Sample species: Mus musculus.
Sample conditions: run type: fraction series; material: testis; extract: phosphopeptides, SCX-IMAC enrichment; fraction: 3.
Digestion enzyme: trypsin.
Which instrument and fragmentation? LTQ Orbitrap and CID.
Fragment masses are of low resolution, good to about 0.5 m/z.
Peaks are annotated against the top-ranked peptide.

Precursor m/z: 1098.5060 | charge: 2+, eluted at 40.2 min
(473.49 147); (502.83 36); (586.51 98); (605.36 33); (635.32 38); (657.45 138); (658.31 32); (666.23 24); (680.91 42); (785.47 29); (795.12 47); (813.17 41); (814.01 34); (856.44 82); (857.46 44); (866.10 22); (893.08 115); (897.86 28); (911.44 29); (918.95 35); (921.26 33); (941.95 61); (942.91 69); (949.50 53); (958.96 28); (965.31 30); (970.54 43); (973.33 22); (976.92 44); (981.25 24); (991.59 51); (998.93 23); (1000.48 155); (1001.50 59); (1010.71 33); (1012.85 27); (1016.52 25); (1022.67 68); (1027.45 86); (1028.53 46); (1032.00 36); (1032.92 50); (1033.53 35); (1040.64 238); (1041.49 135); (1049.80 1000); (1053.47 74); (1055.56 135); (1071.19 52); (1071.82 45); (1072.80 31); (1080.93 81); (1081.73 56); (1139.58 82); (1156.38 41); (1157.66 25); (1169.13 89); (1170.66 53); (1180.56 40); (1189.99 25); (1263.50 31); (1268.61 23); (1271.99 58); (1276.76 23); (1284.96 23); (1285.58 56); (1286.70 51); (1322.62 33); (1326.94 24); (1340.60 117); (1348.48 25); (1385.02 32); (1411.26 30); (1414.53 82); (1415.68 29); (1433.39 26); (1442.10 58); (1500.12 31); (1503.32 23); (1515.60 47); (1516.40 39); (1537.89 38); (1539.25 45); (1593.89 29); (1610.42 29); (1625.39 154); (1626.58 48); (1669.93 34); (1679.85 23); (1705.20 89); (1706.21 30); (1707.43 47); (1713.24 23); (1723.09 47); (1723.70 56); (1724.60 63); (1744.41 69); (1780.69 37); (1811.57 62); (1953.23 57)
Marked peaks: 473.49 y(5)+, 586.51 y(6)+, 657.45 y(7)+, 785.47 y(8)+, 856.44 y(9)+, 970.54 y(10)+, 1027.45 y(11)+, 1285.58 y(13)+, 1414.53 y(14)+, 1515.60 y(15)+, 911.44 b(8)+, 1040.64 b(9)+, 1340.60 b(12)+, 1723.70 b(16)+, 1780.69 b(17)+, 1139.58 y(12)-NH3+, 1268.61 y(13)-NH3+, 893.08 y(18)-H3PO4++, 1322.62 b(12)-H2O+, 1049.80 precursor-H3PO4++, 658.31 y(7)+ 13C, 1028.53 y(11)+ 13C, 1041.49 b(9)+ 13C, 1286.70 y(13)+ 13C, 1415.68 y(14)+ 13C, 1516.40 y(15)+ 13C, 1724.60 b(16)+ 13C
Peptide call: TVLAS[Phospho]ETEEEGNAQALGPTAK, probability 85%; or TVLASET[Phospho]EEEGNAQALGPTAK, probability 15%
PTMs: phosphorylation on S5
Molecular formula: C88H147N24O39P
Mass error: -0.9 ppm
Explained intensity: 47%
Source protein: Treacle protein (Tcof1, O08784)
Location: 165-185
Precursor neutral mass: 2194.997 Da
Peptide ends: one end was not made by the enzyme
Residues the ladder does not order: T1-E6, P18-K21